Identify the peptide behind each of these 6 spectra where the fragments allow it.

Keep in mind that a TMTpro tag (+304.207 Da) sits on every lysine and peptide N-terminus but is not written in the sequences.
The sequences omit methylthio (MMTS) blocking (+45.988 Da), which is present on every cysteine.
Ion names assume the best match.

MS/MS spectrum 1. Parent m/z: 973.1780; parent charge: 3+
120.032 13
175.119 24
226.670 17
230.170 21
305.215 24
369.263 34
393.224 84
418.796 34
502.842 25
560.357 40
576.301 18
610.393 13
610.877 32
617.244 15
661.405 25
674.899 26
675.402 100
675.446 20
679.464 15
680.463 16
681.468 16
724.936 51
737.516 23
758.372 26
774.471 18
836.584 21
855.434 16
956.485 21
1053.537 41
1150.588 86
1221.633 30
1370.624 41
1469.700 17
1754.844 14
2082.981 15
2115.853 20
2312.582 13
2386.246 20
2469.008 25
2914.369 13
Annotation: 175.119 (y(1) +R); 393.224 (y(3) +FA); 855.434 (y(7)); 956.485 (y(8) +T); 1053.537 (y(9) +P); 1150.588 (y(10) +P); 1221.633 (y(11) +A); 1370.624 (y(12) +C); 1469.700 (y(13) +V); 737.516 (b(1) +K); 369.263 (b(1)^2); 836.584 (b(2) +V); 418.796 (b(2)^2); 502.842 (b(4)^2 +PA); 560.357 (b(5)^2 +D); 610.877 (b(6)^2 +T); 675.402 (b(7)^2 +E); 724.936 (b(8)^2 +V); 774.471 (b(9)^2 +V); 305.215 (cleaved tag)
Candidate: KVPADTEVVCAPPTAYIDFAR
ID confidence: 99%
Other candidates: none found
Source protein: Triosephosphate isomerase (TPI1, P60174); Location: 33-53; Peptide ends: one end was not made by the enzyme

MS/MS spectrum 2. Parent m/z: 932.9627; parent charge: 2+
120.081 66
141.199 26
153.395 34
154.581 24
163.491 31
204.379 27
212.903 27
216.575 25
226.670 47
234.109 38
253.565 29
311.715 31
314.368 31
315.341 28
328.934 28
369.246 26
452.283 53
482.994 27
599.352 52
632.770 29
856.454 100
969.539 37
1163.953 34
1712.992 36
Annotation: 234.109 (y(2) +SQ); 452.283 (b(1) +F); 599.352 (b(2) +F); 856.454 (b(4) +QE); 969.539 (b(5) +L); 120.081 (imm(F))
Candidate: FFQELFDSELASQ
ID confidence: 90%
Other candidates: none found
Source protein: Peroxisomal biogenesis factor 19 (PEX19, P40855); Location: 70-82; Peptide ends: one end was not made by the enzyme

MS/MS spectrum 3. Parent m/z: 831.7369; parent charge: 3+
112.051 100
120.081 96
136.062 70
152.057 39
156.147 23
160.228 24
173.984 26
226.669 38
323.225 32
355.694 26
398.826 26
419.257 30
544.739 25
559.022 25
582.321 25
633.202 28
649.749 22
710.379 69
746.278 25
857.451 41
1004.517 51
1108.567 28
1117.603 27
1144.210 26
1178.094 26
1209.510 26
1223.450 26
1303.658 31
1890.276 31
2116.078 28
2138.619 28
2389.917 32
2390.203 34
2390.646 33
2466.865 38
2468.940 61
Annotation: 419.257 (b(1) +N); 582.321 (b(2) +Y); 710.379 (b(3) +Q); 857.451 (b(4) +F); 1004.517 (b(5) +F); 1117.603 (b(6) +I); 1303.658 (b(8) +GE); 120.081 (imm(F))
Candidate: NYQFFIGENMNPDGM[Oxidation]VALL
ID confidence: 45%
Other candidates: NYQFFIGENM[Oxidation]NPDGMVALL, 45%
Source protein: Translationally-controlled tumor protein (TPT1, P13693); Location: 131-149

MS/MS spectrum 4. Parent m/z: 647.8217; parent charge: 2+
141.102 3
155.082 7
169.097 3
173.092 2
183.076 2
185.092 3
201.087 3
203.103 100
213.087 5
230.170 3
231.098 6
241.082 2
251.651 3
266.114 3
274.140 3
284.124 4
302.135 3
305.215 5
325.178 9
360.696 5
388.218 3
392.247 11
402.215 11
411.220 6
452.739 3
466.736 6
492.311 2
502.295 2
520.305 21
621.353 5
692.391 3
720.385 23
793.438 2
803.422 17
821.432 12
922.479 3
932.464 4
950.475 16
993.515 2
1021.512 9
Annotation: 203.103 (y(2) +PS); 274.140 (y(3) +A); 392.247 (b(1) +S); 520.305 (b(2) +Q); 720.385 (b(4) +EA); 821.432 (b(5) +T); 950.475 (b(6) +E); 1021.512 (b(7) +A); 185.092 (y(2)-18); 502.295 (b(2)-18); 803.422 (b(5)-18); 932.464 (b(6)-18); 492.311 (a(2)); 621.353 (a(3)); 692.391 (a(4)); 793.438 (a(5)); 922.479 (a(6)); 993.515 (a(7)); 141.102 (AP-28 internal); 155.082 (AT-18 internal); 169.097 (AP internal); 173.092 (AT internal); 183.076 (EA-18 internal); 201.087 (EA internal); 213.087 (TE-18 internal); 231.098 (TE internal); 284.124 (EAT-18 internal); 302.135 (EAT internal); 305.215 (cleaved tag)
Candidate: SQEATEAAPS
ID confidence: 99%
Other candidates: none found
Source protein: Septin-9 (SEPTIN9, Q9UHD8); Location: 238-247; Peptide ends: one end was not made by the enzyme

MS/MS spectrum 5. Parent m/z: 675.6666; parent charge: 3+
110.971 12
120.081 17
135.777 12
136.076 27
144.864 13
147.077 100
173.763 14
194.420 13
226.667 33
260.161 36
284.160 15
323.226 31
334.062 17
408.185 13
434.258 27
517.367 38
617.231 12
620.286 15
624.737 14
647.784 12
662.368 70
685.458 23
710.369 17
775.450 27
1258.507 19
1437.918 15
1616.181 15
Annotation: 147.077 (y(1) +Q); 260.161 (y(2) +L); 434.258 (b(1) +E); 662.368 (b(3) +LD); 775.450 (b(4) +L)
Candidate: ELDLSNNCLGDAGILQ
ID confidence: 90%
Other candidates: none found
Source protein: Ribonuclease inhibitor (RNH1, P13489); Location: 402-417; Peptide ends: one end was not made by the enzyme

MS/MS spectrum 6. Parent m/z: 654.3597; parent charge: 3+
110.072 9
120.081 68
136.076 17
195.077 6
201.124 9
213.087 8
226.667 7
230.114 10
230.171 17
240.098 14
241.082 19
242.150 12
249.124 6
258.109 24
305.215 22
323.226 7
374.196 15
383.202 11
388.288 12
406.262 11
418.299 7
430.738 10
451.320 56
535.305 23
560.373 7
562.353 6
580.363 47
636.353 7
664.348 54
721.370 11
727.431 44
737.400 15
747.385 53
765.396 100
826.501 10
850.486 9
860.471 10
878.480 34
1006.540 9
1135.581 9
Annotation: 451.320 (y(1) +K); 580.363 (y(2) +E); 727.431 (y(3) +F); 826.501 (y(4) +V); 406.262 (b(1) +T); 535.305 (b(2) +E); 664.348 (b(3) +E); 765.396 (b(4) +T); 878.480 (b(5) +L); 1006.540 (b(6) +Q); 1135.581 (b(7) +E); 562.353 (y(2)-18); 747.385 (b(4)-18); 860.471 (b(5)-18); 636.353 (a(3)); 737.400 (a(4)); 850.486 (a(5)); 230.114 (QE-28 internal); 240.098 (QE-18 internal); 242.150 (LQ internal); 258.109 (QE internal); 120.081 (imm(F)); 305.215 (cleaved tag)
Candidate: TEETLQEVFEK
ID confidence: 99%
Other candidates: none found
Source protein: Nucleolin (NCL, P19338); Location: 498-508; Peptide ends: one end was not made by the enzyme

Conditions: The sample was prepared from Homo sapiens. The sample: strain: LNCaP; material: nuclear lysate. Proteins were subjected to digestion with trypsin. Note that the data were acquired on Orbitrap Exploris 480 with HCD fragmentation.